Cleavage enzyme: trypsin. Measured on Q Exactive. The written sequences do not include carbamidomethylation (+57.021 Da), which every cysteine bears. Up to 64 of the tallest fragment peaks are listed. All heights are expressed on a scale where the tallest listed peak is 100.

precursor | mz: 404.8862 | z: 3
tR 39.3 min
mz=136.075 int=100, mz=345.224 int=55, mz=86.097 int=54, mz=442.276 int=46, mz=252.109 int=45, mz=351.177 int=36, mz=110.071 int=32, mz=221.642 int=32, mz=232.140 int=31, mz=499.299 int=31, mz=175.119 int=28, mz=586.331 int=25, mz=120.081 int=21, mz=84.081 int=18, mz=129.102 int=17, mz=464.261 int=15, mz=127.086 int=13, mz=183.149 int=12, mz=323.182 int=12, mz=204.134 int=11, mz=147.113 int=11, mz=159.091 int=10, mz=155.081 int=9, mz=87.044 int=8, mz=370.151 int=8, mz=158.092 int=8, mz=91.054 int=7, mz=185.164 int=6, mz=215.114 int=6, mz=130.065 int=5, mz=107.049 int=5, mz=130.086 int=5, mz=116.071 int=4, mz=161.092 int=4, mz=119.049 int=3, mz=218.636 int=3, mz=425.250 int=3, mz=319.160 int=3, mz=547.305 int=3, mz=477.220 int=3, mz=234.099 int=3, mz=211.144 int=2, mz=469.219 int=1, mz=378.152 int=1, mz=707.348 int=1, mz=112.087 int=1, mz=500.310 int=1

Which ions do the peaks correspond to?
[(86.097, "L/I immonium"), (110.071, "H immonium"), (112.087, "R-NH3 immonium"), (127.086, "int(GP-CO)"), (136.075, "Y immonium"), (155.081, "int(GP)"), (158.092, "y1-NH3"), (175.119, "y1"), (183.149, "int(PL-CO)"), (211.144, "int(PL)"), (215.114, "y2-NH3"), (221.642, "y4^2"), (232.140, "y2"), (234.099, "b3-H2O"), (252.109, "b3"), (323.182, "a4"), (345.224, "y3"), (351.177, "b4"), (425.250, "y4-NH3"), (442.276, "y4"), (464.261, "b5"), (499.299, "y5"), (586.331, "y6")]

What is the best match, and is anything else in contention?
GGHVIYSGPLGR
Assignment confidence: secure
Other contenders: n/a

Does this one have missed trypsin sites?
There are none.

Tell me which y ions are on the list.
y1, y2, y3, y4, y5 and y6.

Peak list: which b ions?
b3, b4 and b5.